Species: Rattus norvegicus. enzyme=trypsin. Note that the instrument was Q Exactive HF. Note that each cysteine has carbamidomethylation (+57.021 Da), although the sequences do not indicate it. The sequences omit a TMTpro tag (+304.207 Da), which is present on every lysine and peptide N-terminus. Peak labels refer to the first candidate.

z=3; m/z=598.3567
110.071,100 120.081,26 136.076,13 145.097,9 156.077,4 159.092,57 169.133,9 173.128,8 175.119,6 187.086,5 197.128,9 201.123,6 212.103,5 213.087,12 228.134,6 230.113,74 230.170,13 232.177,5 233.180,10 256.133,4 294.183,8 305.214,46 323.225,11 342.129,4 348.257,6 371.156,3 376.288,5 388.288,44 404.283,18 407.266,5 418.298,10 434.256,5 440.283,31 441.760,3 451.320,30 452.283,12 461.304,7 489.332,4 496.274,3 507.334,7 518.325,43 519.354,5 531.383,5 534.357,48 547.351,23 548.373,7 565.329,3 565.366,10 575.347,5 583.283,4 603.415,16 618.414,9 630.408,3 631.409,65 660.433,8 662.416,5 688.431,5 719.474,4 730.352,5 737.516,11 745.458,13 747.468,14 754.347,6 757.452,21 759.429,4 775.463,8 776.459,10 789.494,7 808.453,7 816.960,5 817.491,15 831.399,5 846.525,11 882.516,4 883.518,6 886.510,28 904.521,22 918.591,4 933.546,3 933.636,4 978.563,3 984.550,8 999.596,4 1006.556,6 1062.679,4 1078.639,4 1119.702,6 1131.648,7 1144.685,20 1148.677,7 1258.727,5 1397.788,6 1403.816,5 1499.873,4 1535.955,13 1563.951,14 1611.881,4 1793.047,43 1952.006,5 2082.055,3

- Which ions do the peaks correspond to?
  {"159.092": "imm(W)", "212.103": "y(2)-H2O", "213.087": "y(2)-NH3", "230.113": "y(2)", "305.214": "intact tag", "376.288": "a(1)", "404.283": "b(1)", "518.325": "b(2)", "603.415": "a(3)", "631.409": "b(3)", "660.433": "internal INK", "662.416": "y(3)", "747.468": "internal SINK", "759.429": "y(4)-NH3", "776.459": "y(4)", "789.494": "a(4)", "817.491": "b(4)", "886.510": "b(5)-H2O", "904.521": "b(5)", "999.596": "b(6)-H2O", "1131.648": "b(7)", "1535.955": "a(8)", "1563.951": "b(8)", "1793.047": "prec"}

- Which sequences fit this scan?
  VNLWSINKPN
Probability correct: 0.99

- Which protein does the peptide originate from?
  Katanin p80 WD40 repeat-containing subunit B1 (Katnb1, A0A0G2JX20), residues 45 to 54.

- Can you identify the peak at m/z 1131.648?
  What appears at m/z 1131.648 is b(7), namely the first 7 residues (VNLWSIN), charge 1+.

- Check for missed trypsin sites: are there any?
  Missed sites: 0.